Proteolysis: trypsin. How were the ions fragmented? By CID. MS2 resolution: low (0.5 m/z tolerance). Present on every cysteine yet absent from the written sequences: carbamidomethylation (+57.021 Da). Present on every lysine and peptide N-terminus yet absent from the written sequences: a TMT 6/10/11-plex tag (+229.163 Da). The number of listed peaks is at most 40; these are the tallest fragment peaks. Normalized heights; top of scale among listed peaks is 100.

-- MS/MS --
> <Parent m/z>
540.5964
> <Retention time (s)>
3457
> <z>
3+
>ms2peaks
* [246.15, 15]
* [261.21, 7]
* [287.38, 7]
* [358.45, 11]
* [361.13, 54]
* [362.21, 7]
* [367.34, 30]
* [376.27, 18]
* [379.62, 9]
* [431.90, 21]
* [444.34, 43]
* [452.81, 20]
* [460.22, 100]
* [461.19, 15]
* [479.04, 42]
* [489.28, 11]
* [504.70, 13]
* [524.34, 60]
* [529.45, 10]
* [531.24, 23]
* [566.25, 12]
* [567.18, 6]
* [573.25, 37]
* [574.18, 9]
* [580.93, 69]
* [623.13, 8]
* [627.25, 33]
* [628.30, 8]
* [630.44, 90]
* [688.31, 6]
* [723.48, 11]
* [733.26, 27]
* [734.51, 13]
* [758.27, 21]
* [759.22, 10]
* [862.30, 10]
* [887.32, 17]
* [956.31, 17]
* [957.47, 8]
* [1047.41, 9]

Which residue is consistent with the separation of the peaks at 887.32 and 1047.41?
The peaks are 160.09 apart, matching cysteine (C) with carbamidomethylation with residue mass 160.03.

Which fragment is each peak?
- 246.15: y2
- 361.13: y3
- 460.22: y4
- 573.25: y5
- 287.38: y5++
- 733.26: y6
- 367.34: y6++
- 862.30: y7
- 431.90: y7++
- 627.25: b3
- 758.27: b4
- 379.62: b4++
- 887.32: b5
- 444.34: b5++
- 1047.41: b6
- 524.34: b6++
- 580.93: b7++
- 630.44: b8++
- 688.31: b9++
- 723.48: b10++
- 362.21: y3 13C
- 461.19: y4 13C
- 574.18: y5 13C
- 628.30: b3 13C
- 759.22: b4 13C

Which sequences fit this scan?
SYFMECLVDAR (confidence 0.99)

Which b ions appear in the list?
b3, b4, b5, b6, b7, b8, b9 and b10.